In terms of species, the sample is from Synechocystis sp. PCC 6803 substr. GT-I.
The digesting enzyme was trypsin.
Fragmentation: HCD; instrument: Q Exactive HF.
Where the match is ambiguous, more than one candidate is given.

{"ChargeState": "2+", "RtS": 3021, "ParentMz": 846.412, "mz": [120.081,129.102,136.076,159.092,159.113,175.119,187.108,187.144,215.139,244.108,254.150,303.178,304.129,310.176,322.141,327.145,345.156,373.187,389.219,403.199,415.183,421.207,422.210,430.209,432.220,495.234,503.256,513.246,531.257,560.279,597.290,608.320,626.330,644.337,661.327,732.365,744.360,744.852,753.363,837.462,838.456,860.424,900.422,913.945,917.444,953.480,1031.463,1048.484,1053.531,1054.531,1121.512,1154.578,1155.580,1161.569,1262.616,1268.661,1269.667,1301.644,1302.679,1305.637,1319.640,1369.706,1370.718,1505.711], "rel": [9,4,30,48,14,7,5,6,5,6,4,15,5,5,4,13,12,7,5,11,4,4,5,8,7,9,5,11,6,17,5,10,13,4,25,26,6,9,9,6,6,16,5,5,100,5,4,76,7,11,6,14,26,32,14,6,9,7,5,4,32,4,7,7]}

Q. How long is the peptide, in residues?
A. Peptide length = 16 residues.

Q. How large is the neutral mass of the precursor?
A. Neutral mass = 2 × (m/z − 1.00728) = 1690.809 Da.

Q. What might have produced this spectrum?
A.
1. SVWGTLMGQATGAEQR (99%)

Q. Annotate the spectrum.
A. 159.092 imm(W) | 159.113 a2 | 175.119 y1 | 187.108 b2 | 187.144 int(TL-28) | 215.139 int(TL) | 244.108 int(WG) | 303.178 y2 | 327.145 int(WGT-18) | 345.156 int(WGT) | 373.187 b3 | 403.199 int(GTLM) | 430.209 b4 | 432.220 y3 | 503.256 y4 | 513.246 b5-18 | 531.257 b5 | 560.279 y5 | 626.330 b6-18 | 644.337 b6 | 661.327 y6 | 732.365 y7 | 744.360 y14-18^2+ | 744.852 y14-17^2+ | 753.363 y14^2+ | 860.424 y8 | 900.422 y9-17 | 917.444 y9 | 1031.463 y10-17 | 1048.484 y10 | 1161.569 y11 | 1262.616 y12 | 1319.640 y13 | 1505.711 y14

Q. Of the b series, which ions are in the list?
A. b2, b3, b4, b5 and b6.

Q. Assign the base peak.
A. Assignment for m/z 917.444: y9, i.e. the last 9 residues (GQATGAEQR), charge 1+.

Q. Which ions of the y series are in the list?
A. y1, y2, y3, y4, y5, y6, y7, y8, y9, y10, y11, y12, y13 and y14.

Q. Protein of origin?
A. High-affinity branched-chain amino acid transport ATP-binding protein (livG, Q55614), residues 110 to 125.